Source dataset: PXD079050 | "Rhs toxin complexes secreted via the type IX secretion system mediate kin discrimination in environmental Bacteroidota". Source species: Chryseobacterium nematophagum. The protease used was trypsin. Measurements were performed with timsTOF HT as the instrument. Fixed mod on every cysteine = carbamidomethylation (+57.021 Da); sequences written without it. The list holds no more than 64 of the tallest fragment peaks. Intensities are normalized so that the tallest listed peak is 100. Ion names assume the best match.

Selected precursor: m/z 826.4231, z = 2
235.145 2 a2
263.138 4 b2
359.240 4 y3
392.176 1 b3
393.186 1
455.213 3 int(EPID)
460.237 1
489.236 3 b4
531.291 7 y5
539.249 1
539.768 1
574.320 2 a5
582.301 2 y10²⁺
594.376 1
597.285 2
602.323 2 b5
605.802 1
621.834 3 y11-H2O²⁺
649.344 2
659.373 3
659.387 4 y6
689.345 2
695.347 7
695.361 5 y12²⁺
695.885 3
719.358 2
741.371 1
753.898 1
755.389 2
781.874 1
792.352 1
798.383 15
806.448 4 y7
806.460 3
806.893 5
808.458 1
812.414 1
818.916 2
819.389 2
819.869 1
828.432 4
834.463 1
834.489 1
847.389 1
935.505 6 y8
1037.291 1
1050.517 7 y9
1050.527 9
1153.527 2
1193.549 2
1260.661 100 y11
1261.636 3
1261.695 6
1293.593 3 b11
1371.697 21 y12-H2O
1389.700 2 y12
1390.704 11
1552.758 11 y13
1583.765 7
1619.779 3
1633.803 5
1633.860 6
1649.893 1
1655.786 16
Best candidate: VYEPIDEFKGDIAR (prob. 99%)
Modified residues: none; Chemical formula: C75H114N18O24; Error: +3.8 ppm; Intensity explained: 57%; Cleavages seen: 10 of 13; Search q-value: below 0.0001; Neutral mass: 1650.832 Da; Residues whose order the peaks leave open: G10-D11, I12-R14